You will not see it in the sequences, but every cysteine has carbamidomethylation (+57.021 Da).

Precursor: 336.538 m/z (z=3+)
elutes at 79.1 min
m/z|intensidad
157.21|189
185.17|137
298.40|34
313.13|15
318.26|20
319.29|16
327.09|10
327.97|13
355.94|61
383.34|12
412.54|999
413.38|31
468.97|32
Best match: AIIDVLAHR
Confidence: 99%
Mods: none | Elemental formula: C45H78N14O12 | Theoretical neutral mass: 1006.5924 Da | Bond coverage: 3 of 8 | Measured neutral mass: 1006.592 Da
Identified fragments:
157.21 → a2 or y1-H2O
185.17 → b2
355.94 → y6²⁺
412.54 → y7²⁺
468.97 → y8²⁺

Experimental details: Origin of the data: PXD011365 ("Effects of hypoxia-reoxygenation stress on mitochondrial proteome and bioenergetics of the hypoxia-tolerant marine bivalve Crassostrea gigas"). The biological material was derived from Magallana gigas. Experimental condition: material: gill mitochondria; extract: phosphoprotein-enriched mitochondrial proteins. Proteolytic enzyme: trypsin. Fragment ions were generated by CID. The fragment scans are low resolution (about ±0.5 m/z).